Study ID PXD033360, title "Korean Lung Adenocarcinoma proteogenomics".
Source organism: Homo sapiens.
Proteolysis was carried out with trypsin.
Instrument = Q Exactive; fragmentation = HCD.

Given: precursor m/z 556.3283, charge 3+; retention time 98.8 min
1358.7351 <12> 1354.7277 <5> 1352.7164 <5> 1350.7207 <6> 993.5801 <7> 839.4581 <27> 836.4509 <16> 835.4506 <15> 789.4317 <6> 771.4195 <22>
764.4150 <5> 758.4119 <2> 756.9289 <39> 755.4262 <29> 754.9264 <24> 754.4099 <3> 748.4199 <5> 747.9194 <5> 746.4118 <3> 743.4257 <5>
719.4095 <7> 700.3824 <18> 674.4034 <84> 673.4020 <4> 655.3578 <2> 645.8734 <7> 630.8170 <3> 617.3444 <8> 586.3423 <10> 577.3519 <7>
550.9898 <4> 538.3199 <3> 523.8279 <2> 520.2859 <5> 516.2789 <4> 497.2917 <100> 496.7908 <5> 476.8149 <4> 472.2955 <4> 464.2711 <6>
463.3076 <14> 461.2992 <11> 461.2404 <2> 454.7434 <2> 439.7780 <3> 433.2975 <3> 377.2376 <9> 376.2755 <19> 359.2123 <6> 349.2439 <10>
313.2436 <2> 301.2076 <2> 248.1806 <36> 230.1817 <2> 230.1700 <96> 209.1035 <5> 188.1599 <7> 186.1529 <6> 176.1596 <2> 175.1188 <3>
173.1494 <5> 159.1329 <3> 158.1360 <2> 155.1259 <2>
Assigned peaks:
376.2755,y_1 +K[TMT6plex]
463.3076,y_2 +S
577.3519,y_3 +N
674.4034,y_4 +P
789.4317,y_5 +D
645.8734,y_8++ +SGK[TMT6plex]
377.2376,b_1 +[TMT6plex]-F
464.2711,b_2 +S
439.7780,b_4++ +GK[TMT6plex]
993.5801,b_5 +D
497.2917,b_5++
771.4195,y_5-H2O
349.2439,a_1
617.3444,internal SGK[TMT6plex]D
230.1700,whole tag
Matches:
1. [TMT6plex]-FSGK[TMT6plex]DPNSK[TMT6plex] - 99%
Mods: a TMT 6/10/11-plex tag on the N-terminus, a TMT 6/10/11-plex tag on K4 and a TMT 6/10/11-plex tag on K9; Share of listed intensity explained: 51%; Protein match: DNA-dependent protein kinase catalytic subunit (PRKDC, P78527); Taxon: Homo sapiens; Measured neutral mass: 1665.963 Da; Order taken from the database: G3-K4